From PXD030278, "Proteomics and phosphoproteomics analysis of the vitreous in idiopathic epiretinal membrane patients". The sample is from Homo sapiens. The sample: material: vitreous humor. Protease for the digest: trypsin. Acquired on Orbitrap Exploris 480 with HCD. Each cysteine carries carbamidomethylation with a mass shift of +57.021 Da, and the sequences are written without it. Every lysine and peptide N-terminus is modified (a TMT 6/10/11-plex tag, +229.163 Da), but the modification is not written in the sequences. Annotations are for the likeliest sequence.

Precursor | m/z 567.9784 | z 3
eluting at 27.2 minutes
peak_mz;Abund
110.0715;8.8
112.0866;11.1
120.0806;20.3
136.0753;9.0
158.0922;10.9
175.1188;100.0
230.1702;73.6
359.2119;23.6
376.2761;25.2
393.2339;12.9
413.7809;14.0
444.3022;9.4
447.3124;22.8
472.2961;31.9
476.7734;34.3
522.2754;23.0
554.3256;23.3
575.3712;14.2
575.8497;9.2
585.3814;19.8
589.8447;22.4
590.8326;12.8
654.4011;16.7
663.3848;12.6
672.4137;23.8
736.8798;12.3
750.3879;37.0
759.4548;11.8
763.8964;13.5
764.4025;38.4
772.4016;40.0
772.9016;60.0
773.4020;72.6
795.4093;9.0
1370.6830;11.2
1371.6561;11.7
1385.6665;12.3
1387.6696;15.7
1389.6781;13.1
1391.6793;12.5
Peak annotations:
  175.1188 y(1) +R
  476.7734 y(6) 2+
  590.8326 y(8) 2+ +LD
  393.2339 b(1) +Y
  522.2754 b(2) +E
  750.3879 b(4) +LD
  554.3256 b(5) 2+ +K
  589.8447 b(6) 2+ +A
  663.3848 b(7) 2+ +F
  764.4025 b(9) 2+ +SD
  158.0922 y(1)-NH3
  112.0866 Imm-R-NH3
  120.0806 Imm-F
  136.0753 Imm-Y
  230.1702 cleaved tag
Proposed peptide: YELDKAFSDR
Chance of being right: 99%
Molecular formula: C71[13C]8H122N16[15N]2O23 | Calculated monoisotopic mass: 1700.9139 Da | Explained intensity: 46% | Protein match: Complement C3 (C3, P01024) | Location: 1432-1441 | Protein's organism: Homo sapiens | Order not fixed by the main ion series: L3-D4, S8-D9